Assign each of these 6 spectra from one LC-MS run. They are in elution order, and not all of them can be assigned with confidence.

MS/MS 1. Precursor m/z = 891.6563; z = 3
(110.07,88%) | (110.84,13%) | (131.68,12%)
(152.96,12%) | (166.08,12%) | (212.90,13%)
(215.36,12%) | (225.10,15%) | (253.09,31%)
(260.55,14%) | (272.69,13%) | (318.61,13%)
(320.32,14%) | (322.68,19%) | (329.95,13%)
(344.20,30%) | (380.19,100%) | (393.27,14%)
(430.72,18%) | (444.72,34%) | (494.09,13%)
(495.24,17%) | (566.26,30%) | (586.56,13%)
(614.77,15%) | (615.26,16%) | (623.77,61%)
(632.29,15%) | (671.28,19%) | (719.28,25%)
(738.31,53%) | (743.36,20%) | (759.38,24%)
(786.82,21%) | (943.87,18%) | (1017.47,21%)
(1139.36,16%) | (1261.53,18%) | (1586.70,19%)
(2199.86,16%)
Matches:
* (+229.16)-REEDEENDNDNES(+79.97)DHDEADS [0.85]
PTMs: a TMT 6/10/11-plex tag on the N-terminus and phosphorylation on S13
Theoretical neutral mass: 2671.9470 Da
Cleavages seen: 7 of 19
Precursor neutral mass: 2671.947 Da
Fragment ions: 322.68 [b3++], 759.38 [b4], 380.19 [b4++], 444.72 [b5++], 1017.47 [b6], 566.26 [b7++], 623.77 [b8++], 738.31 [b10++], 615.26 [b8-NH3++], 786.82 [b11-NH3++], 225.10 [internal-DH-CO], 253.09 [internal-DH], 110.07 [imm H]

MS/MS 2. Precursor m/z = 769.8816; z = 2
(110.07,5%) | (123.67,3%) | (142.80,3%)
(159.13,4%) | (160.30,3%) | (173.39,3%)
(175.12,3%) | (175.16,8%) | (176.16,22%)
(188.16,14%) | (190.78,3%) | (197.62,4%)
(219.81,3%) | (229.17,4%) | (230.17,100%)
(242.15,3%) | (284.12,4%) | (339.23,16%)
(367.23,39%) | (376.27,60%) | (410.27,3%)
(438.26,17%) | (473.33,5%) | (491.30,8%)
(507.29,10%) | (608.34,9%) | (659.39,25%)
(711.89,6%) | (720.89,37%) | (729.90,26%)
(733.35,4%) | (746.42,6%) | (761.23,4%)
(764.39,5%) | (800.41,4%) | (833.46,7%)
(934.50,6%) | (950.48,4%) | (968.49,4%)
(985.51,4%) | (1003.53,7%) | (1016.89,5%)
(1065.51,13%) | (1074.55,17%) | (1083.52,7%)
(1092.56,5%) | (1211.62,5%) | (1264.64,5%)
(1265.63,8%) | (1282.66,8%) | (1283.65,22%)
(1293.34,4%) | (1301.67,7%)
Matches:
* (+229.16)-HAS(+79.97)TSSPADK(+229.16) [0.95]
PTMs: a TMT 6/10/11-plex tag on the N-terminus, phosphorylation on S3 and a TMT 6/10/11-plex tag on K10
Theoretical neutral mass: 1537.7543 Da
Cleavages seen: 8 of 9
Precursor neutral mass: 1537.749 Da
Fragment ions: 376.27 [y1], 491.30 [y2], 659.39 [y4], 746.42 [y5], 833.46 [y6], 934.50 [y7], 367.23 [b1], 438.26 [b2], 1003.53 [y8-H3PO4], 1074.55 [y9-H3PO4], 507.29 [b3-H3PO4], 608.34 [b4-H3PO4], 950.48 [b8-H3PO4], 1065.51 [b9-H3PO4], 339.23 [a1], 410.27 [a2], 720.89 [precursor-H3PO4++], 284.12 [internal-PAD], 110.07 [imm H], 230.17 [intact tag]

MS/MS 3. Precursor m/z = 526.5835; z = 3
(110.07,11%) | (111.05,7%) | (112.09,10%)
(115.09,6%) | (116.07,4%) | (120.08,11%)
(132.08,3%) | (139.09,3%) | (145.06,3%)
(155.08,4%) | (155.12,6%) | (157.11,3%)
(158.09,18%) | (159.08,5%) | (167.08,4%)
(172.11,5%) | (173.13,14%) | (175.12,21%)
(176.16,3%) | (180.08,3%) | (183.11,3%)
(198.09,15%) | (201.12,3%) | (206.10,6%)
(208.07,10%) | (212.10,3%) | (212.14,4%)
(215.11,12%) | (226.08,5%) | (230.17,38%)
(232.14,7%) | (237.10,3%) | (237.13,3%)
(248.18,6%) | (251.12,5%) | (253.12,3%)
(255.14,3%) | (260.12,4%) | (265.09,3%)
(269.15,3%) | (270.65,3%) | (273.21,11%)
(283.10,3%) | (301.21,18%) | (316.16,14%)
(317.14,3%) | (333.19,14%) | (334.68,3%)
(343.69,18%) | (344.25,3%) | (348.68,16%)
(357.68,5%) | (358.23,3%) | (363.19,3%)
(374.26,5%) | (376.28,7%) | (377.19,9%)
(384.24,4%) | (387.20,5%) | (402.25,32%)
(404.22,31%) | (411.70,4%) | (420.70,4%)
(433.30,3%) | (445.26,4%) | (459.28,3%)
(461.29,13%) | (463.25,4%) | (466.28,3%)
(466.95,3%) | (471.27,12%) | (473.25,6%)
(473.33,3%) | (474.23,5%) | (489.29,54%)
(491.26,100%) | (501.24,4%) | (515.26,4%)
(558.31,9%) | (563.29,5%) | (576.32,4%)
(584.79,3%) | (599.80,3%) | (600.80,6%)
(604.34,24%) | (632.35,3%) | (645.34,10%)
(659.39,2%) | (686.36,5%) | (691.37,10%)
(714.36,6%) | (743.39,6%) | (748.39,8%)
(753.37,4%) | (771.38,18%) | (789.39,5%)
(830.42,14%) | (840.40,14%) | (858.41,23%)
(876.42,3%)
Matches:
* (+229.16)-ATSSS(+79.97)SGSLSATGR [0.50]
* (+229.16)-ATSSSS(+79.97)GSLSATGR [0.45]
The fragments leave the site open.
Precursor neutral mass: 1576.729 Da
Fragment ions under the best match: 175.12 [y1], 232.14 [y2], 333.19 [y3], 404.22 [y4], 491.26 [y5], 604.34 [y6], 691.37 [y7], 748.39 [y8], 301.21 [b1], 402.25 [b2], 489.29 [b3], 576.32 [b4], 157.11 [y1-H2O], 158.09 [y1-NH3], 215.11 [y2-NH3], 316.16 [y3-NH3], 387.20 [y4-NH3], 473.25 [y5-H2O], 474.23 [y5-NH3], 237.13 [y5-H2O++], 384.24 [b2-H2O], 471.27 [b3-H2O], 558.31 [b4-H2O], 645.34 [b5-H3PO4], 789.39 [b7-H3PO4], 876.42 [b8-H3PO4], 273.21 [a1], 374.26 [a2], 461.29 [a3], 145.06 [internal-SG], 159.08 [internal-SA], 173.13 [internal-SL-CO], 183.11 [internal-SL-H2O], 201.12 [internal-SL], 260.12 [internal-SAT], 317.14 [internal-SATG], 112.09 [imm R-NH3], 230.17 [intact tag]

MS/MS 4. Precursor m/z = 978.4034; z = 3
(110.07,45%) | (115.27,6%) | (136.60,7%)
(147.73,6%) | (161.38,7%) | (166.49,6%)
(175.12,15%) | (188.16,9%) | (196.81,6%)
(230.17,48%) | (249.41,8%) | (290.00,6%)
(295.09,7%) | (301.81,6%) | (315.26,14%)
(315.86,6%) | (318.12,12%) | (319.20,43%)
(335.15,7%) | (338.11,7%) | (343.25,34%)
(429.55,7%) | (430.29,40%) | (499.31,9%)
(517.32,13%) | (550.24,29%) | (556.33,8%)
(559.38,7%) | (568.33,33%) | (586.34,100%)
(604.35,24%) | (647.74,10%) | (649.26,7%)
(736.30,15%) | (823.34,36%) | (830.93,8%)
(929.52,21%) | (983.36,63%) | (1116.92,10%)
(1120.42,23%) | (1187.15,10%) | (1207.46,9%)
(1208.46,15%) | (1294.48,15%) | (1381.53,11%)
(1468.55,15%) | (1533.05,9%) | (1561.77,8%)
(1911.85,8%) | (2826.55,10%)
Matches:
* (+229.16)-LSSSPPS(+79.97)GSGGGGGASSSSHC(+57.02)SGESQC(+57.02)R [0.55]
* (+229.16)-LSSSPPSGS(+79.97)GGGGGASSSSHC(+57.02)SGESQC(+57.02)R [0.30]
* (+229.16)-LSSS(+79.97)PPSGSGGGGGASSSSHC(+57.02)SGESQC(+57.02)R [0.05]
The fragments leave the site open.
Precursor neutral mass: 2932.188 Da
Fragment ions under the best match: 175.12 [y1], 335.15 [y2], 550.24 [y4], 736.30 [y6], 823.34 [y7], 983.36 [y8], 1120.42 [y9], 1207.46 [y10], 1294.48 [y11], 647.74 [y11++], 1381.53 [y12], 1468.55 [y13], 1116.92 [y23++], 343.25 [b1], 430.29 [b2], 517.32 [b3], 604.35 [b4], 318.12 [y2-NH3], 499.31 [b3-H2O], 586.34 [b4-H2O], 315.26 [a1], 110.07 [imm H], 230.17 [intact tag]

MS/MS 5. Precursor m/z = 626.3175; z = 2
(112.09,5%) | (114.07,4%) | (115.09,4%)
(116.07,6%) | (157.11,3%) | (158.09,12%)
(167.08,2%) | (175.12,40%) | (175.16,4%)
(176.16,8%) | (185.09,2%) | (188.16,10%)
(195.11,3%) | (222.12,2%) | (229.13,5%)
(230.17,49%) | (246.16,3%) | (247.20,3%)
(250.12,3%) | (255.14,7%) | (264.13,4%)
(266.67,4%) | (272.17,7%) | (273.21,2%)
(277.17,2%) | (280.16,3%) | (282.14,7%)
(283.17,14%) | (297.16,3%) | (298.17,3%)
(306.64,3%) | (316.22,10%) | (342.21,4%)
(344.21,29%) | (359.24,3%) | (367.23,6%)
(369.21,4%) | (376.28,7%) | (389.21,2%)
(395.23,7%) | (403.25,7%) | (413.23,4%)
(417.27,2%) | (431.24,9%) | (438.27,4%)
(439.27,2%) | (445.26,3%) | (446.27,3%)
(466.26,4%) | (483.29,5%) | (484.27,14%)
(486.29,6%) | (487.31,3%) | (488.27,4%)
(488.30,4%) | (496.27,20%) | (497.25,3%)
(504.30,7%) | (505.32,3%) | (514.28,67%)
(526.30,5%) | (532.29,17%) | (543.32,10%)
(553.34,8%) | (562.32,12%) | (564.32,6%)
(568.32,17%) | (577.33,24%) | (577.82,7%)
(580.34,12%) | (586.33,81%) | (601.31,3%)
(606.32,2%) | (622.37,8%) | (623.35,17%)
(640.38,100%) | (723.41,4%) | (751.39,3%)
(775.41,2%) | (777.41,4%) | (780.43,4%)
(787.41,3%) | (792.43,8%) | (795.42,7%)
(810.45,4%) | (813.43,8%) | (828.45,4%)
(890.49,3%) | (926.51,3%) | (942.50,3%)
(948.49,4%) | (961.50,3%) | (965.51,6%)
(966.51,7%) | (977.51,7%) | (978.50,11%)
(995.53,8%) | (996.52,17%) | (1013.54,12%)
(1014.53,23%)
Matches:
* (+229.16)-NST(+79.97)PPSLAR [0.99]
PTMs: a TMT 6/10/11-plex tag on the N-terminus and phosphorylation on T3
Theoretical neutral mass: 1250.6223 Da
Cleavages seen: 8 of 8
Precursor neutral mass: 1250.620 Da
Fragment ions: 175.12 [y1], 246.16 [y2], 359.24 [y3], 446.27 [y4], 543.32 [y5], 640.38 [y6], 344.21 [b1], 431.24 [b2], 157.11 [y1-H2O], 158.09 [y1-NH3], 229.13 [y2-NH3], 342.21 [y3-NH3], 526.30 [y5-NH3], 622.37 [y6-H2O], 623.35 [y6-NH3], 723.41 [y7-H3PO4], 810.45 [y8-H3PO4], 413.23 [b2-H2O], 514.28 [b3-H3PO4], 795.42 [b6-H3PO4], 316.22 [a1], 403.25 [a2], 577.33 [precursor-H3PO4++], 264.13 [internal-PPS-H2O], 280.16 [internal-PSL-H2O], 282.14 [internal-PPS], 298.17 [internal-PSL], 369.21 [internal-PSLA], 395.23 [internal-PPSL], 466.26 [internal-PPSLA], 112.09 [imm R-NH3], 230.17 [intact tag]

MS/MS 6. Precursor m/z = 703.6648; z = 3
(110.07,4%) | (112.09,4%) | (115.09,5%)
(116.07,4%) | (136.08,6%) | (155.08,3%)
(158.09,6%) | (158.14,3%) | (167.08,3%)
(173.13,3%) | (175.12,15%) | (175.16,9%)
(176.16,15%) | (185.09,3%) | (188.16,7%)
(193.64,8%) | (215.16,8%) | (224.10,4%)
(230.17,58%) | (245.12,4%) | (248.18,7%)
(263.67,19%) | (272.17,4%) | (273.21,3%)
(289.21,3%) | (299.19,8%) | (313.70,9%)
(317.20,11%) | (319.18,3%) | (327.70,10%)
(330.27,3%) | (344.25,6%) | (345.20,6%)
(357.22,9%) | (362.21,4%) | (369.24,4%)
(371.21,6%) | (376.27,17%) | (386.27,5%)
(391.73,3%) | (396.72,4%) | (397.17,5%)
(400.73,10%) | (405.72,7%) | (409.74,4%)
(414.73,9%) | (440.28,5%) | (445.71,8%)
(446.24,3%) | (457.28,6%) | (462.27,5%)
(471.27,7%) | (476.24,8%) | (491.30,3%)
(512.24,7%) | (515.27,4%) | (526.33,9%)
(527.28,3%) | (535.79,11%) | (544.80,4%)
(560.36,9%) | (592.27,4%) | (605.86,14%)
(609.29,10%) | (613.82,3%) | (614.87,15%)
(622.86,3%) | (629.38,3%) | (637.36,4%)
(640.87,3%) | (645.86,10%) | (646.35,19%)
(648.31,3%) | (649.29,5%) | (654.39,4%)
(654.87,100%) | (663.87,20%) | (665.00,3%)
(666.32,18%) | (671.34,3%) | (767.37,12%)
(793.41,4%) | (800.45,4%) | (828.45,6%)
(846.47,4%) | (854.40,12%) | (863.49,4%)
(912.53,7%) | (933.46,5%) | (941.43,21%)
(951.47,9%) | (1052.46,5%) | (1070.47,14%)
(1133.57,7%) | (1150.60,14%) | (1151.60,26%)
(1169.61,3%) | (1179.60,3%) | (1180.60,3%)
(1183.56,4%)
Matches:
* (+229.16)-RAS(+79.97)QSSLESSTGPSYSR [0.99]
PTMs: a TMT 6/10/11-plex tag on the N-terminus and phosphorylation on S3
Theoretical neutral mass: 2107.9738 Da
Cleavages seen: 10 of 16
Precursor neutral mass: 2107.973 Da
Fragment ions: 175.12 [y1], 512.24 [y4], 609.29 [y5], 666.32 [y6], 767.37 [y7], 854.40 [y8], 941.43 [y9], 1070.47 [y10], 1183.56 [y11], 386.27 [b1], 193.64 [b1++], 158.09 [y1-NH3], 245.12 [y2-NH3], 592.27 [y5-NH3], 648.31 [y6-H2O], 649.29 [y6-NH3], 1052.46 [y10-H2O], 440.28 [b2-NH3], 526.33 [b3-H3PO4], 263.67 [b3-H3PO4++], 654.39 [b4-H3PO4], 327.70 [b4-H3PO4++], 371.21 [b5-H3PO4++], 828.45 [b6-H3PO4], 414.73 [b6-H3PO4++], 471.27 [b7-H3PO4++], 535.79 [b8-H3PO4++], 112.09 [imm R-NH3], 136.08 [imm Y], 230.17 [intact tag]

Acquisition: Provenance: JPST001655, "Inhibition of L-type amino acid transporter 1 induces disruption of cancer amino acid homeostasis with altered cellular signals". The origin of the sample is Homo sapiens. Phosphoproteomics of three human biliary tract cancer cell lines treated briefly with the LAT1 inhibitor JPH203 versus untreated controls. Cells were treated for 15 or 30 minutes to find immediate phosphorylation signaling changes. Sample details: material: biliary tract cancer cells; strain: KKU-055; time: 30 min; extract: Fe(III)-IMAC phosphopeptide enrichment. For digestion, trypsin was used. Source instrument: Q Exactive.